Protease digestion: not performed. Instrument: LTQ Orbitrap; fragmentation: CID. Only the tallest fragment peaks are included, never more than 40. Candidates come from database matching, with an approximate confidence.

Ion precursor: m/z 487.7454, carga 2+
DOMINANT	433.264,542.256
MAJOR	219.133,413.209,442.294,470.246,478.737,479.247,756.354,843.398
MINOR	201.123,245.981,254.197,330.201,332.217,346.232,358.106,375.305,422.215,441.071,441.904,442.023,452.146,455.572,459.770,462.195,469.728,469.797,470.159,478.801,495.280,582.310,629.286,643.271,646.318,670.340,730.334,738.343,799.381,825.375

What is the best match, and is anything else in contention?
{"YAASSYLSL": "almost certain"}

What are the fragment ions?
201.123: y2-H2O, 219.133: y2, 332.217: y3, 462.195: b5-H2O, 478.737: prec-H2O²⁺, 495.280: y4, 582.310: y5, 643.271: b6, 738.343: b7-H2O, 756.354: b7, 825.375: b8-H2O

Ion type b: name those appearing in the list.
b6 and b7.